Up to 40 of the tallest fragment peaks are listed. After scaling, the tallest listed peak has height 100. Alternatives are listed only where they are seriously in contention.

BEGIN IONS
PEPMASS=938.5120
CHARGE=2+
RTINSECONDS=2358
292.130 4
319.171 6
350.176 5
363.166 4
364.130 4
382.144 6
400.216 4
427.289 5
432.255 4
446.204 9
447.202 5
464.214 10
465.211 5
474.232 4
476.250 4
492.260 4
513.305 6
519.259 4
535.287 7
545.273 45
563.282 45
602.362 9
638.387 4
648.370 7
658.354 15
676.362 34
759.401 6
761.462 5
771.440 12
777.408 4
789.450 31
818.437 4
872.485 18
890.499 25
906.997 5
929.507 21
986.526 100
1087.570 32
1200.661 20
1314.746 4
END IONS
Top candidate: AYGATVILTPASEGIIGSR
Assignment confidence: confident, 99%
Not ruled out: -
Mass error: -0.4 ppm; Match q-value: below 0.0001
Assigned peaks: 292.130 = b3 | 319.171 = y3 | 363.166 = b4 | 427.289 = internal TVIL | 432.255 = y4 | 446.204 = b5-H2O | 464.214 = b5 | 535.287 = y11-H2O++ | 545.273 = b6-H2O | 563.282 = b6 | 602.362 = y6 | 648.370 = y13-H2O++ | 658.354 = b7-H2O | 676.362 = b7 | 771.440 = b8-H2O | 789.450 = b8 | 818.437 = y8 | 872.485 = b9-H2O | 890.499 = b9 | 929.507 = p-H2O++ | 986.526 = y10 | 1087.570 = y11 | 1200.661 = y12

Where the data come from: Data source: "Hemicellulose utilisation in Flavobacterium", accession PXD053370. The sample was prepared from Flavobacterium sp. F52. Recorded for this sample: material: whole cells; medium: minimal A medium with glucose. The protease here was trypsin. The mass spectrometer used for acquisition was Orbitrap Fusion.